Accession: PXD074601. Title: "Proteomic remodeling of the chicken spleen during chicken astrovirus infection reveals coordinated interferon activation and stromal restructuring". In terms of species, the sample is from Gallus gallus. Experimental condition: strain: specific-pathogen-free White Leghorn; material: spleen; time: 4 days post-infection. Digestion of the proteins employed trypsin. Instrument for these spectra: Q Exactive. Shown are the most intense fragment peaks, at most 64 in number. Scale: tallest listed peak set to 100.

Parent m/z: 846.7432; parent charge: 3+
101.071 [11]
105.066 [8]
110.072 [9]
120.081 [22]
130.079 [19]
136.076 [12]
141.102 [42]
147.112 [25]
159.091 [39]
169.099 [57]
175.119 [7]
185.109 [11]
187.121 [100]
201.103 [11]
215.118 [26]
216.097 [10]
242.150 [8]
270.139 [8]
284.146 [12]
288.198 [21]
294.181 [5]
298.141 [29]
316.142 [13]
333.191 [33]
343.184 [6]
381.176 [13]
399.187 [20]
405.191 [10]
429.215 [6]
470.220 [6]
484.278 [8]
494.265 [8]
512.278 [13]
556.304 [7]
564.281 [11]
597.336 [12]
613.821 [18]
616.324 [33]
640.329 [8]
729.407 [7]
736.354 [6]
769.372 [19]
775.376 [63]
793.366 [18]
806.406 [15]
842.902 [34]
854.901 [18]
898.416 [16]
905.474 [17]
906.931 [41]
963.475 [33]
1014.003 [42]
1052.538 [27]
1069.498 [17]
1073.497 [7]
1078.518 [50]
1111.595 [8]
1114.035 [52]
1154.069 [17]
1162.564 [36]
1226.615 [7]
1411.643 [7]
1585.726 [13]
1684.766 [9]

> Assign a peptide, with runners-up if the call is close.
- DVPAETLQVDEDDRPELPWWK: 0.99

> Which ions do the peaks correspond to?
147.112,y1
333.191,y2
616.324,y4
729.407,y5
1111.595,y8
556.304,y8(2+)
1226.615,y9
613.821,y9(2+)
1585.726,y12
793.366,y12(2+)
842.902,y13(2+)
906.931,y14(2+)
963.475,y15(2+)
1014.003,y16(2+)
1078.518,y17(2+)
1114.035,y18(2+)
1162.564,y19(2+)
775.376,y19(3+)
898.416,y14-NH3(2+)
1069.498,y17-H2O(2+)
242.150,LQ internal
298.141,PAE internal
399.187,PAET internal
470.220,PWW internal
640.329,PAETLQ internal
101.071,immonium Q
159.091,immonium W